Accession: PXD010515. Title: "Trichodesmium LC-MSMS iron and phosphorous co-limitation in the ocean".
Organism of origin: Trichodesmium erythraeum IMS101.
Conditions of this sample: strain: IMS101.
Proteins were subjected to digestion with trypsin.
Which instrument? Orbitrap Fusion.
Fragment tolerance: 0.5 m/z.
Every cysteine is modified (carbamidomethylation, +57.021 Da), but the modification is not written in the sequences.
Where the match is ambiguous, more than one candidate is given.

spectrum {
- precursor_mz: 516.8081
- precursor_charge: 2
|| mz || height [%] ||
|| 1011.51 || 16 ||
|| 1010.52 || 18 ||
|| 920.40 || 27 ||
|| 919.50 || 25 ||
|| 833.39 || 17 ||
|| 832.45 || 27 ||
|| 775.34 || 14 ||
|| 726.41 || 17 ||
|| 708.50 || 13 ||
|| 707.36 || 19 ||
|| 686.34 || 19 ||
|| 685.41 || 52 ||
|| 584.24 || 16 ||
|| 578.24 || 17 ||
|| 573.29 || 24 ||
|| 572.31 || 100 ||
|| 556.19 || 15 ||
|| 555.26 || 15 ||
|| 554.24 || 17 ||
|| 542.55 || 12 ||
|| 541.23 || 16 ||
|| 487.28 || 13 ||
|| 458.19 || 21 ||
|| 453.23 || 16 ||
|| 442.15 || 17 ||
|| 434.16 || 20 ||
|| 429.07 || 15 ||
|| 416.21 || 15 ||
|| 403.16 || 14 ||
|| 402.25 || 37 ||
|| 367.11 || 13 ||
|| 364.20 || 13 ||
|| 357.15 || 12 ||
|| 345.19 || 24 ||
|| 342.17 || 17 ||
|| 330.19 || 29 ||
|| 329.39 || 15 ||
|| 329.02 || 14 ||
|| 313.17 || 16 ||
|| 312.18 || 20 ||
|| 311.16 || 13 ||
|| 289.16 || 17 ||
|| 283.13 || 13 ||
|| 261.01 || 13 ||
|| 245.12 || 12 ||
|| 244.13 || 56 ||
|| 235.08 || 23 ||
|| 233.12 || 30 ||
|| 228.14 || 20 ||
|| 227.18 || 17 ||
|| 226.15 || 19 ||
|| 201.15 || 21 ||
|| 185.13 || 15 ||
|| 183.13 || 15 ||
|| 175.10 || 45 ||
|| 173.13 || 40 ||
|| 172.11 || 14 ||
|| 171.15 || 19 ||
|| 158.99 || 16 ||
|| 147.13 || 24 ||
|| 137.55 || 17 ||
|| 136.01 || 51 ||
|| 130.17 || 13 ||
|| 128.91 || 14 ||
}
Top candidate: LSFLGGLTPK, 0.99
Modifications: none
Calculated mass: 1031.6015 Da
Error: +0.1 ppm
Source protein: Uncharacterized protein (Tery_4657, Q10VU8)
Taxon: Trichodesmium erythraeum
Precursor neutral mass: 1031.602 Da
Specificity: one end was not made by the enzyme
Order not shown by the fragments: none
Peaks accounted for: 147.13 -> y1, 173.13 -> a2, 183.13 -> b2-H2O, 201.15 -> b2, 226.15 -> y2-H2O, 244.13 -> y2, 330.19 -> b3-H2O, 345.19 -> y3, 458.19 -> y4, 572.31 -> y6, 573.29 -> y6 13C, 685.41 -> y7, 686.34 -> y7 13C, 832.45 -> y8, 833.39 -> y8 13C, 919.50 -> y9